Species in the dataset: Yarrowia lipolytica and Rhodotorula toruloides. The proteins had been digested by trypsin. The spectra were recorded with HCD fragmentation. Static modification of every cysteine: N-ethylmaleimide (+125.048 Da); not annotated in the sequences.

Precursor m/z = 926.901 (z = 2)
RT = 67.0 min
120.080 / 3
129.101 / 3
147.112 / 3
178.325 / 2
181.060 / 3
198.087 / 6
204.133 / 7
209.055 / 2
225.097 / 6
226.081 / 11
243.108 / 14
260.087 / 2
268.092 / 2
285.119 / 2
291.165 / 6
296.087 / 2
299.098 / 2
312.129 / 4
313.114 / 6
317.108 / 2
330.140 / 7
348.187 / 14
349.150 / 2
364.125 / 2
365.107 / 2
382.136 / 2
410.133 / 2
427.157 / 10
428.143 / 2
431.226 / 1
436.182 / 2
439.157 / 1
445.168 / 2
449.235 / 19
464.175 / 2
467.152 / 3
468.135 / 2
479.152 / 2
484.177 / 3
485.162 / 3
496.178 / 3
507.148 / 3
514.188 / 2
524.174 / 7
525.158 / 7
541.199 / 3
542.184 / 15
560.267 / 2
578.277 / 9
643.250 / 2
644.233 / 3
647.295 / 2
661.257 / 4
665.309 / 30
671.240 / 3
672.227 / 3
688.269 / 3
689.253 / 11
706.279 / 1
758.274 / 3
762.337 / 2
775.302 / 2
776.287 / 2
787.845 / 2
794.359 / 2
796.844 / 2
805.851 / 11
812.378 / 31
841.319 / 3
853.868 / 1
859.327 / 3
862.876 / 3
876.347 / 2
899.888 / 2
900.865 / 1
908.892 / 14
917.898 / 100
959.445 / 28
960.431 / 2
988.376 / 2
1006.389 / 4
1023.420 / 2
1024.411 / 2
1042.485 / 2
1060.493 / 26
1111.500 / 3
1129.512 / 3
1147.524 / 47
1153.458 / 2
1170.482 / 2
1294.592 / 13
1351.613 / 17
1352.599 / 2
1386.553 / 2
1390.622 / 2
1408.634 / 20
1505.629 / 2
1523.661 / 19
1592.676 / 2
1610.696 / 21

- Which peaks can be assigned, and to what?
  147.112 [y1 +K]; 204.133 [y2 +G]; 291.165 [y3 +S]; 348.187 [y4 +G]; 449.235 [y5 +T]; 578.277 [y6 +E]; 665.309 [y7 +S]; 812.378 [y8 +F]; 959.445 [y9 +F]; 1060.493 [y10 +T]; 1147.524 [y11 +S]; 1294.592 [y12 +F]; 1351.613 [y13 +G]; 1408.634 [y14 +G]; 1523.661 [y15 +N[+0.9840]]; 762.337 [y15^2]; 1610.696 [y16 +S]; 805.851 [y16^2]; 862.876 [y17^2 +N]; 243.108 [b2 +QN]; 330.140 [b3 +S]; 445.168 [b4 +N[+0.9840]]; 706.279 [b7 +GGF]; 129.101 [y1-H2O]; 431.226 [y5-H2O]; 560.267 [y6-H2O]; 647.295 [y7-H2O]; 794.359 [y8-H2O]; 1042.485 [y10-H2O]; 1129.512 [y11-H2O]; 1390.622 [y14-H2O]; 1592.676 [y16-H2O]; 796.844 [y16-H2O^2]; 853.868 [y17-H2O^2]; 225.097 [b2-H2O]; 226.081 [b2-NH3]; 312.129 [b3-H2O]; 313.114 [b3-NH3]; 427.157 [b4-H2O]; 428.143 [b4-NH3]; 484.177 [b5-H2O]; 485.162 [b5-NH3]; 541.199 [b6-H2O]; 542.184 [b6-NH3]; 688.269 [b7-H2O]; 689.253 [b7-NH3]; 775.302 [b8-H2O]; 776.287 [b8-NH3]; 876.347 [b9-H2O]; 1023.420 [b10-H2O]; 1170.482 [b11-H2O]; 1386.553 [b13-H2O]; 917.898 [precursor-H2O^2]; 260.087 [int SN[+0.9840]G]; 299.098 [int NSN[+0.9840]-H2O]; 317.108 [int NSN[+0.9840]]; 349.150 [int GGFS]; 120.080 [imm(F)]

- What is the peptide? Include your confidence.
  QNSN[+0.9840]GGFSTFFSETGSGK - very high, 99%

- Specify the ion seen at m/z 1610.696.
  m/z 1610.696 is due to y16, that is, the last 16 residues (SNGGFSTFFSETGSGK), charge 1+.

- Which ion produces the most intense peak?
  At m/z 917.898: precursor-H2O^2, corresponding to the whole peptide after loss of water.